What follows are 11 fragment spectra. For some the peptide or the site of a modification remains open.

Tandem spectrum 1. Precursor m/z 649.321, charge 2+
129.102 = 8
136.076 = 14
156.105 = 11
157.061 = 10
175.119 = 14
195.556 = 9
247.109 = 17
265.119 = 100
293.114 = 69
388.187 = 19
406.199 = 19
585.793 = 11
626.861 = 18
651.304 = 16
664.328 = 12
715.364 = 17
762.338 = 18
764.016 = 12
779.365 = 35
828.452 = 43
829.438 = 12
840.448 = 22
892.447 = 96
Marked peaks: 129.10 is y1-H2O+ | 136.08 is imm. Y | 265.12 is a2+ | 293.11 is b2+ | 388.19 is b3-H2O+ | 406.20 is b3+ | 651.30 is y5+ | 715.36 is y6-CH4SO+ | 762.34 is y6-NH3+ | 779.37 is y6+ | 828.45 is y7-CH4SO+ | 892.45 is y7+
Match: EYIIQEDLM(ox)K
Reliability: 90%
Other contenders: none

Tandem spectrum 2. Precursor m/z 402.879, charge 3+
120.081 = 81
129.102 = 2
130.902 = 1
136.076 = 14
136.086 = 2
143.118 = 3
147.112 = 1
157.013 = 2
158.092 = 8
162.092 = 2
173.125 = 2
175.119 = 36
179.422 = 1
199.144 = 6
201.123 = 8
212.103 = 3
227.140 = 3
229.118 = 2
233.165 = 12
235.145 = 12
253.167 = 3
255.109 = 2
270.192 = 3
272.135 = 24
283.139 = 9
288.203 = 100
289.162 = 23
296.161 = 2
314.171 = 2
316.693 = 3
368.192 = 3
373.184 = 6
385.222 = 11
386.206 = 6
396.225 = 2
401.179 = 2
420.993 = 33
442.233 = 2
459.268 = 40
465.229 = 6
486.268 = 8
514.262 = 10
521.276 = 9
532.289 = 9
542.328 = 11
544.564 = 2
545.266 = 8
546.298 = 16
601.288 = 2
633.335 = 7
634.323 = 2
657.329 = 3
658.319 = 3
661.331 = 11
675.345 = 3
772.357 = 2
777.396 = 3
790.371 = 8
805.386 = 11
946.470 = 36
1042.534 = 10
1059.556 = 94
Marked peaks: 120.08 is imm. F | 158.09 is y1-NH3+ | 175.12 is y1+ | 233.17 is a2+ | 270.19 is int LR | 272.14 is y2-NH3+ | 289.16 is y2+ | 385.22 is y3-NH3+ | 401.18 is int RDE | 459.27 is y4+ | 465.23 is y8-NH3++ | 514.26 is int LRDE | 521.28 is y9-H2O++ | 532.29 is b4+ | 546.30 is y5+ | 633.34 is a5+ | 657.33 is y6-H2O+ | 658.32 is y6-NH3+ | 661.33 is b5+ | 675.35 is y6+ | 772.36 is y7-H2O+ | 790.37 is y7+ | 805.39 is b7+ | 946.47 is y8+ | 1042.53 is y9-NH3+ | 1059.56 is y9+
Match: FLRDESGLNR
Reliability: 99%
Other contenders: none

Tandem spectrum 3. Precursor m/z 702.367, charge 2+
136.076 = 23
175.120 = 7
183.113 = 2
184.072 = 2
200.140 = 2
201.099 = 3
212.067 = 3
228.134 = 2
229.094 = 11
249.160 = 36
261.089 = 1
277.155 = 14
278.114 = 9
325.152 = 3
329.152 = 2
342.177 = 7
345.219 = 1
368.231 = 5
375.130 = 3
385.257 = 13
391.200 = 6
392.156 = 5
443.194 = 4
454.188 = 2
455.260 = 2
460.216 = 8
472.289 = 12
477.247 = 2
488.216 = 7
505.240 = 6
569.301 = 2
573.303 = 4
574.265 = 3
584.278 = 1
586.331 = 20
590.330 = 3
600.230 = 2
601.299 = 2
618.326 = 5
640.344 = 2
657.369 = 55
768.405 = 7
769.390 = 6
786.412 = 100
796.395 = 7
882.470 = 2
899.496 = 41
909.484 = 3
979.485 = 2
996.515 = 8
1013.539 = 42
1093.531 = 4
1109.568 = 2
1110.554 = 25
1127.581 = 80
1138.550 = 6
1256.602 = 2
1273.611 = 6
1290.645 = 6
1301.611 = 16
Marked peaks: 136.08 is imm. Y | 175.12 is y1+ | 200.14 is int NL-CO | 201.10 is int NN-CO | 228.13 is int NL | 229.09 is int NN | 249.16 is a2+ | 277.16 is b2+ | 278.11 is int YN | 342.18 is int NNL | 368.23 is y3-NH3+ | 385.26 is y3+ | 391.20 is b3+ | 392.16 is int YNN | 455.26 is y4-NH3+ | 472.29 is y4+ | 477.25 is a4+ | 488.22 is b4-NH3+ | 505.24 is b4+ | 569.30 is y5-NH3+ | 586.33 is y5+ | 590.33 is a5+ | 601.30 is b5-NH3+ | 618.33 is b5+ | 640.34 is y6-NH3+ | 657.37 is y6+ | 768.41 is y7-H2O+ | 769.39 is y7-NH3+ | 786.41 is y7+ | 882.47 is y8-NH3+ | 899.50 is y8+ | 996.52 is y9-NH3+ | 1013.54 is y9+ | 1109.57 is y10-H2O+ | 1110.55 is y10-NH3+ | 1127.58 is y10+ | 1273.61 is y11-NH3+ | 1290.65 is y11+
Match: LYNNLEANSPLR
Reliability: 99%
Other contenders: none

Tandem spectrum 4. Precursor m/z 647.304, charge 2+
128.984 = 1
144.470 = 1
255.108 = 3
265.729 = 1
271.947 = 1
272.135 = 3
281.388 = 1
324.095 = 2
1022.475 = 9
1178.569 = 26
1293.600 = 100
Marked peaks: 255.11 is b2-NH3+ | 272.14 is b2+ | 1022.48 is y8+ | 1178.57 is y9+ | 1293.60 is precursor+
Match: DRPEMAYQQR
Reliability: 60%
Other contenders: anything else (40%)

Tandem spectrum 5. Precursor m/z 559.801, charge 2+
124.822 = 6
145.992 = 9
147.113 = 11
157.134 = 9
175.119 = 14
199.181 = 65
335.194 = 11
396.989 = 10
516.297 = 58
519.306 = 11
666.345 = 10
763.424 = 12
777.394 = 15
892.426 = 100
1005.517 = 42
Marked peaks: 147.11 is y1+ | 199.18 is a2+ | 335.19 is y3+ | 519.31 is y5+ | 777.39 is y7+ | 892.43 is y8+ | 1005.52 is y9+
Match: ILDEELATSK
Reliability: 99%
Other contenders: none

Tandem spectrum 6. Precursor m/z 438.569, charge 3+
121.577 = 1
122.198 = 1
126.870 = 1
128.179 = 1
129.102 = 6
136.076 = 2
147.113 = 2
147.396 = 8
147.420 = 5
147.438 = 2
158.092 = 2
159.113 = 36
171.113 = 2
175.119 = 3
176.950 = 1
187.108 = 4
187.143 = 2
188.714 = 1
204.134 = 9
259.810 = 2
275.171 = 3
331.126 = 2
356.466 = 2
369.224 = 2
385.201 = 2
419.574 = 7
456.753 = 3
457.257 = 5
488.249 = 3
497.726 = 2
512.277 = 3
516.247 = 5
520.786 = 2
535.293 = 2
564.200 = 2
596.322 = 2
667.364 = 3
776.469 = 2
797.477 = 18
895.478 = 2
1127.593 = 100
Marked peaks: 158.09 is y1-NH3+ | 159.11 is a2+ | 175.12 is y1+ | 187.11 is b2+ | 331.13 is int SQD | 456.75 is y8++ | 457.26 is y4+ | 512.28 is y9-NH3++ | 520.79 is y9++ | 596.32 is y5-NH3+ | 667.36 is y6-NH3+ | 797.48 is y7+ | 895.48 is y8-NH3+ | 1127.59 is y10+
Match: SVSQDLARPNAR
Reliability: 99%
Other contenders: none

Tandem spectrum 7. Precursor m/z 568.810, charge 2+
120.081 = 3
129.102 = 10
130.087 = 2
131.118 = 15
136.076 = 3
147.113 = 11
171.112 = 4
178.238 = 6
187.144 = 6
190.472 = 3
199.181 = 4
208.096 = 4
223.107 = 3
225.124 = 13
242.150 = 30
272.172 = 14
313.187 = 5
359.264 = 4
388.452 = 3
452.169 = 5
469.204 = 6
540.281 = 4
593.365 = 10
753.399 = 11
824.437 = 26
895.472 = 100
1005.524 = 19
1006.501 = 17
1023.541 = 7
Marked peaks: 120.08 is imm. F | 129.10 is y1-H2O+ | 130.09 is y1-NH3+ | 147.11 is y1+ | 225.12 is b2-NH3+ | 242.15 is b2+ | 313.19 is b3+ | 359.26 is y3+ | 593.37 is y5+ | 753.40 is y6+ | 824.44 is y7+ | 895.47 is y8+ | 1005.52 is y9-H2O+ | 1006.50 is y9-NH3+ | 1023.54 is y9+
Match: IQAAC(cam)FSVLK
Reliability: 99%
Other contenders: none

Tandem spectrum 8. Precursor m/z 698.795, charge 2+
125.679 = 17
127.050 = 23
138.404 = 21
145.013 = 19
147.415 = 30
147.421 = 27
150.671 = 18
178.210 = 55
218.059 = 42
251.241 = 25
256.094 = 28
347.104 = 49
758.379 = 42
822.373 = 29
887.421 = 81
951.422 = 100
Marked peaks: 218.06 is b2+ | 347.10 is b3+ | 758.38 is y8-CH4SO+ | 822.37 is y8+ | 887.42 is y9-CH4SO+ | 951.42 is y9+
Match: GC(cam)EVEGM(ox)LDASGR
Reliability: 90%
Other contenders: none

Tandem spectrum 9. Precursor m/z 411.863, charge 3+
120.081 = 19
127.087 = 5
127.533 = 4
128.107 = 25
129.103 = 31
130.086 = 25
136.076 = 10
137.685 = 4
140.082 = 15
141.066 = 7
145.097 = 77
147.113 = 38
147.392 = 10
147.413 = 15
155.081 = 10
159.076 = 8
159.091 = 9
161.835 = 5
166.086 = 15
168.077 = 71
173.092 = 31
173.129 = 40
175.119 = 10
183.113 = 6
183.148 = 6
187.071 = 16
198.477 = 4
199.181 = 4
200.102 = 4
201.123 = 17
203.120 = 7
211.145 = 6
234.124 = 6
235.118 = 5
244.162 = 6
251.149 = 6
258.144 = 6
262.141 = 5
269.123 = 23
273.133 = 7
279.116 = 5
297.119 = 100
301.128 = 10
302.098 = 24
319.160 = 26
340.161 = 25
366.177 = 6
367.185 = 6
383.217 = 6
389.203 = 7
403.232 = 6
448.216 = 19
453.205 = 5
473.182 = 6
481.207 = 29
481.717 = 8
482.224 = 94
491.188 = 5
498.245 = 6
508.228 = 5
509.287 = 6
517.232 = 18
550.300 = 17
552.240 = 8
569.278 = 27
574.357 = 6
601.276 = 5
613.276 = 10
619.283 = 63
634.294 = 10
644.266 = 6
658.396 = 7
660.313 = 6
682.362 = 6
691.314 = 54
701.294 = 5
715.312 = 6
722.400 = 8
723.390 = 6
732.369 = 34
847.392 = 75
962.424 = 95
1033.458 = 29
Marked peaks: 129.10 is y1-H2O+ | 130.09 is y1-NH3+ | 136.08 is imm. Y | 147.11 is y1+ | 173.13 is a2+ | 183.11 is b2-H2O+ | 201.12 is b2+ | 244.16 is a3+ | 262.14 is y2+ | 302.10 is int ADD | 319.16 is y3+ | 366.18 is int DLH | 481.21 is int DDLH | 481.72 is y8++ | 482.22 is y4+ | 508.23 is y9-H2O++ | 517.23 is y9++ | 601.28 is y5-H2O+ | 619.28 is y5+ | 732.37 is y6+ | 847.39 is y7+ | 962.42 is y8+ | 1033.46 is y9+
Match: VTADDLHYGDK
Reliability: 99%
Other contenders: none

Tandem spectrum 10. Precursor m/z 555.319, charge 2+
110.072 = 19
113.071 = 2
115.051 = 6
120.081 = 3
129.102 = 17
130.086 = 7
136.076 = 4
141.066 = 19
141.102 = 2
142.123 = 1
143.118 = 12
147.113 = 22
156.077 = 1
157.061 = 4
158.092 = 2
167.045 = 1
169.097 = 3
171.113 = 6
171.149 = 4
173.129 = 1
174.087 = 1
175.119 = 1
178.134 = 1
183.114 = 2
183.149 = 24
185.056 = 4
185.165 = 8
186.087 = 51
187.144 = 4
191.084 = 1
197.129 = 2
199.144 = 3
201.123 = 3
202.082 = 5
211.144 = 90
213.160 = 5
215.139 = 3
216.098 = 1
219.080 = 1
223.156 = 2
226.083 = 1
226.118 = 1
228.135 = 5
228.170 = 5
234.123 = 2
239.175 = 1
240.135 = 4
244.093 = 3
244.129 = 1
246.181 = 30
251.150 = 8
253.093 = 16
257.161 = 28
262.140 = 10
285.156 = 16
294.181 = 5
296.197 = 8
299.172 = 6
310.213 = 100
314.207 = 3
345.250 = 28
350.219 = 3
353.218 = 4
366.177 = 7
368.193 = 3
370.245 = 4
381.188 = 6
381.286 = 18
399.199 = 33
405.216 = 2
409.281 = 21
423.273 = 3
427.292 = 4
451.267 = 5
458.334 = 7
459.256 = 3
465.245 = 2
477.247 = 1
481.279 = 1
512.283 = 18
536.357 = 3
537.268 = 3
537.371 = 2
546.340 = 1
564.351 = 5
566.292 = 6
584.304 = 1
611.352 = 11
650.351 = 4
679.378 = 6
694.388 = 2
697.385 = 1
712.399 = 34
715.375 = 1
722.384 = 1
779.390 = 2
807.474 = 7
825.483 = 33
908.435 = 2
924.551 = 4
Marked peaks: 110.07 is imm. H | 115.05 is b2+ | 129.10 is y1-H2O+ | 130.09 is y1-NH3+ | 147.11 is y1+ | 158.09 is a3+ | 186.09 is b3+ | 228.14 is int GAV | 244.13 is y2-H2O+ | 257.16 is a4+ | 262.14 is y2+ | 285.16 is b4+ | 296.20 is int VLT-H2O | 314.21 is int VLT | 350.22 is int VLH | 366.18 is int LHD | 381.19 is y3-H2O+ | 399.20 is y3+ | 427.29 is int LTVL | 451.27 is int TVLH | 465.25 is int VLHD | 481.28 is b6-H2O+ | 512.28 is y4+ | 611.35 is y5+ | 694.39 is y6-H2O+ | 712.40 is y6+ | 807.47 is y7-H2O+ | 825.48 is y7+ | 924.55 is y8+
Match: GGAVLTVLHDK
Reliability: 99%
Other contenders: none

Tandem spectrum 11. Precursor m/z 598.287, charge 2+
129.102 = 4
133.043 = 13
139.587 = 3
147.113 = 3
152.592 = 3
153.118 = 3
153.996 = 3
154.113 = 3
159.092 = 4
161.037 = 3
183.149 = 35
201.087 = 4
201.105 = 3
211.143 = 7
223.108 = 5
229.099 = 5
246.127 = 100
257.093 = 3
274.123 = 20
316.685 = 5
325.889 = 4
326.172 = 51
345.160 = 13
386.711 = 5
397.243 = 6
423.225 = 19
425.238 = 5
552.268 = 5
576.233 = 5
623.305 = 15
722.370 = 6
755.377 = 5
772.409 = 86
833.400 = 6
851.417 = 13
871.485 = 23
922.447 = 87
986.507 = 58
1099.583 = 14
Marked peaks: 129.10 is y1-H2O+ | 133.04 is a1+ | 147.11 is y1+ | 201.09 is int AE | 246.13 is a2+ | 274.12 is b2+ | 345.16 is b3+ | 423.23 is y3+ | 552.27 is y4+ | 623.31 is y5+ | 722.37 is y6+ | 833.40 is y7-H2O+ | 851.42 is y7+ | 922.45 is y8+
Match: C(cam)IAEVAEFEK
Reliability: 99%
Other contenders: none

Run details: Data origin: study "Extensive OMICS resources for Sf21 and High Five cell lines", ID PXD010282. The study's record names Spodoptera frugiperda and Trichoplusia ni. Enzyme used for proteolysis: trypsin. The peak lists were processed by MaxQuant, which moves fragments of known charge to their 1+ m/z.